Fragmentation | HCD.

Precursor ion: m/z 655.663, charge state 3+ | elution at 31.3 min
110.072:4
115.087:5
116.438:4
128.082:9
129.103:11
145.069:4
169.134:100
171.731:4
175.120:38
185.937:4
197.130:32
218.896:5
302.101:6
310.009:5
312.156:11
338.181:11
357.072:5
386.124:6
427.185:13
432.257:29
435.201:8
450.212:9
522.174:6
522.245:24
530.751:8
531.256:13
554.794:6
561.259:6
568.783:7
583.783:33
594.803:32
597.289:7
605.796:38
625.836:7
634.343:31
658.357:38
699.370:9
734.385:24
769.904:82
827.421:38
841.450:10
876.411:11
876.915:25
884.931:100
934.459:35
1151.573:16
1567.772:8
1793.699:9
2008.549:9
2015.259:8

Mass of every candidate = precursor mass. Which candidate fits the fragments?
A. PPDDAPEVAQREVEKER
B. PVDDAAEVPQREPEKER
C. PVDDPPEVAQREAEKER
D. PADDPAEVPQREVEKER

Option: B; peptide: PVDDAAEVPQREPEKER.

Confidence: near certain, 99%
Annotated peaks: 175.120 y1, 432.257 y3, 658.357 y5, 634.343 y10++, 734.385 y12++, 769.904 y13++, 827.421 y14++, 884.931 y15++, 934.459 y16++, 197.130 b2, 312.156 b3, 427.185 b4, 1151.573 y9-NH3, 625.836 y10-NH3++, 876.411 b9-H2O, 169.134 a2, 302.101 internal-DDA